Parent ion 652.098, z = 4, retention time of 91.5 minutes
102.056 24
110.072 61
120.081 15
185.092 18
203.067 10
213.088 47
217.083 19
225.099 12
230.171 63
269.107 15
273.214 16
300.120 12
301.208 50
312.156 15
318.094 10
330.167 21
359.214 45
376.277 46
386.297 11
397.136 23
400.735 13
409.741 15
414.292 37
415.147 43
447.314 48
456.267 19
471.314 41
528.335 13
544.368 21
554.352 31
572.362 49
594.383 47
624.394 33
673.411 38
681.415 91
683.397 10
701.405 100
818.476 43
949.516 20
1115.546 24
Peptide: [TMT6plex]-AIGTEPDSDVLSEIMHSFAK[TMT6plex] - 99%
Mods: a TMT 6/10/11-plex tag on the N-terminus and a TMT 6/10/11-plex tag on K20; Calculated mass: 2604.3511 Da; Intensity explained: 90%; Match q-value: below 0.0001; Protein: Importin-5 (Ipo5, Q8BKC5); Protein positions: 756-775; Protein's organism: Mus musculus; Measured neutral mass: 2604.363 Da
Identified fragments: [(376.277, "y1"), (447.314, "y2"), (594.383, "y3"), (681.415, "y4"), (818.476, "y5"), (409.741, "y5++"), (949.516, "y6"), (301.208, "b1"), (414.292, "b2"), (471.314, "b3"), (572.362, "b4"), (701.405, "b5"), (1115.546, "b9"), (400.735, "y5-H2O++"), (554.352, "b4-H2O"), (683.397, "b5-H2O"), (273.214, "a1"), (386.297, "a2"), (544.368, "a4"), (673.411, "a5"), (185.092, "internal PD-CO"), (203.067, "internal DS"), (213.088, "internal PD"), (217.083, "internal SE"), (225.099, "internal HS"), (269.107, "internal MH"), (300.120, "internal PDS"), (312.156, "internal LSE-H2O"), (318.094, "internal DSD"), (330.167, "internal LSE"), (415.147, "internal PDSD"), (102.056, "imm(E)"), (110.072, "imm(H)"), (120.081, "imm(F)"), (230.171, "intact tag")]

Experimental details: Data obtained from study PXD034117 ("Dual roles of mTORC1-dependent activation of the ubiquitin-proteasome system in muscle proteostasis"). Taxonomy: Mus musculus. Gastrocnemius or tibialis anterior lysed in SDC, trypsin digested, TMT 10-plex labeled, high-pH fractionated into 12 fractions; nanoLC (EASY-nLC 1000, C18, 90 min gradient) on Q Exactive HF, HCD. Recorded for this sample: material: skeletal muscle. Peptides were generated by digestion with trypsin. The data come from Q Exactive HF.